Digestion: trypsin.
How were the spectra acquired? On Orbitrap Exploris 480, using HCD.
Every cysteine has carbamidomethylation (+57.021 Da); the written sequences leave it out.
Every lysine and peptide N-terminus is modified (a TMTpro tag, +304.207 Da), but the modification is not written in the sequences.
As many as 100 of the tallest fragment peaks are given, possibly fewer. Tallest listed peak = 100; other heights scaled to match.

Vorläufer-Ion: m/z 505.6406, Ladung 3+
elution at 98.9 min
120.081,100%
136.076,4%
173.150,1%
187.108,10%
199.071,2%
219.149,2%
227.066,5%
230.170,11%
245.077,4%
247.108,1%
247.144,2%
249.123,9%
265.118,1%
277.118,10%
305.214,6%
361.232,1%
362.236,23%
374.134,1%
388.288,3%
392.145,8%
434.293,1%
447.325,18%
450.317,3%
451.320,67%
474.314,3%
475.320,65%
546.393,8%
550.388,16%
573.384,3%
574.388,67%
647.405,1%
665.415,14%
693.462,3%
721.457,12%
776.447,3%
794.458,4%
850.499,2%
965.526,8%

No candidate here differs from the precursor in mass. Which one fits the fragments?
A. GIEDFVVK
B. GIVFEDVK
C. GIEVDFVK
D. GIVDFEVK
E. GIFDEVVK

Answer: B
b and y ion matches: 5 for A, 10 for B, 5 for C, 6 for D and 5 for E.

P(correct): 99%
Assigned peaks: 120.081 Imm-F | 574.388 b3 | 451.320 y1 | 475.320 b2 | 362.236 b1 | 447.325 a2 | 550.388 y2 | 665.415 y3 | 721.457 b4 | 277.118 internal-FE | 249.123 internal-FE-CO | 546.393 a3 | 965.526 b6 | 392.145 internal-FED | 305.214 cleaved tag | 227.066 internal-ED-H2O | 245.077 internal-ED | 794.458 y4 | 693.462 a4 | 776.447 y4-H2O | 850.499 b5 | 219.149 internal-VF-CO | 247.144 internal-VF | 374.134 internal-FED-H2O | 647.405 y3-H2O | 434.293 y1-NH3